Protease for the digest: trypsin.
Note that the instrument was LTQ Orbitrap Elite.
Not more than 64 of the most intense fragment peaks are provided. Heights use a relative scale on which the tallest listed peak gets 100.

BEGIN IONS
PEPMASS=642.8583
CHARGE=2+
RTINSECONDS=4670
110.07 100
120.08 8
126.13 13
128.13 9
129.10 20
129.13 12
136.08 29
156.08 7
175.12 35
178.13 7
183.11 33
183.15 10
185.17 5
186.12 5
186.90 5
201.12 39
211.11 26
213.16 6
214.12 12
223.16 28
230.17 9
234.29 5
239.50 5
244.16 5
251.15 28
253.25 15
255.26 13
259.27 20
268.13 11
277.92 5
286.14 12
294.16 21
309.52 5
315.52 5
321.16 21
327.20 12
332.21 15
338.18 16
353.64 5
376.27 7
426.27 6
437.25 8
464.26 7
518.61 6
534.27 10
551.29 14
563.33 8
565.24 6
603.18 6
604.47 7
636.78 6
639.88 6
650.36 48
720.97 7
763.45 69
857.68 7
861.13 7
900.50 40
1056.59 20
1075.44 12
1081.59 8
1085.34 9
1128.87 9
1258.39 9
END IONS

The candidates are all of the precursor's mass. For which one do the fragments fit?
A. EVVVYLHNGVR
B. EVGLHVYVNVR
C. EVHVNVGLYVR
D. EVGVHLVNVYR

Answer: D
Matched b and y ions stand at 2 for A, 4 for B, 3 for C and 9 for D.

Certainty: secure, 99%
Assignments: 175.12 = y1, 338.18 = y2, 437.25 = y3, 551.29 = y4, 650.36 = y5, 763.45 = y6, 900.50 = y7, 1056.59 = y9, 286.14 = b3, 321.16 = y2-NH3, 534.27 = y4-NH3, 211.11 = b2-H2O, 268.13 = b3-H2O, 201.12 = a2, 185.17 = internal-LV-CO, 186.12 = internal-VN-CO, 213.16 = internal-LV, 214.12 = internal-VN, 223.16 = internal-HL-CO, 251.15 = internal-HL, 294.16 = internal-GVH, 327.20 = internal-LVN, 426.27 = internal-LVNV, 464.26 = internal-HLVN, 110.07 = H immonium, 136.08 = Y immonium